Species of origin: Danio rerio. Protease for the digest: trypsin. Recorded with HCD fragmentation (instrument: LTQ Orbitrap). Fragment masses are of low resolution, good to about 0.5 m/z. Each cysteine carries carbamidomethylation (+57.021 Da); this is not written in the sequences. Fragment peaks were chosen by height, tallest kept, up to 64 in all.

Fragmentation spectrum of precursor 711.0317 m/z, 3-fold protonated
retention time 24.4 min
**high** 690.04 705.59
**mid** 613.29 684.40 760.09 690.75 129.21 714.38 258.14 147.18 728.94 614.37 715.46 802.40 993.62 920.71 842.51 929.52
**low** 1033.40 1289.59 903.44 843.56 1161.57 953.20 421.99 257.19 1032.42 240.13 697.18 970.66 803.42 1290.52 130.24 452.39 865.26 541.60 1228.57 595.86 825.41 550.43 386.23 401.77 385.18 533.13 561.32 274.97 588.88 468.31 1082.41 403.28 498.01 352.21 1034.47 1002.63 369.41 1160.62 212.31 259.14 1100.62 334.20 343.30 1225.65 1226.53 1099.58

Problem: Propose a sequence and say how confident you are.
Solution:
1. IRDQM(ox)AATEQEKTPLQQK - 99%

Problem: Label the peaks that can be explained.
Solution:
147.18	y_1
403.28	y_3
613.29	y_5
714.38	y_6
842.51	y_7
421.99	y_7²⁺
1099.58	y_9
550.43	y_9²⁺
1228.57	y_10
802.40	b_7
401.77	b_7²⁺
903.44	b_8
452.39	b_8²⁺
1032.42	b_9
1160.62	b_10
1289.59	b_11
760.09	b_13²⁺
258.14	y_2-NH3
386.23	y_3-NH3
825.41	y_7-NH3
257.19	y_2-H2O or b_4²⁺
614.37	y_5+i
803.42	b_7+i
1290.52	b_11+i

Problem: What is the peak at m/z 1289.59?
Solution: m/z 1289.59 is assigned as b_11, that is, the first 11 residues (IRDQMAATEQE), charge 1+.

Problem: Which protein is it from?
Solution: Calcium-transporting ATPase (atp2a1, Q642Z0), residues 235 to 252; number of other genes with the same peptide: 1.

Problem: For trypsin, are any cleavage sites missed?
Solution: 2; cleavage was missed after R2 and K12.

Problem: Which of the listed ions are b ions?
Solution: b7, b8, b9, b10, b11 and b13.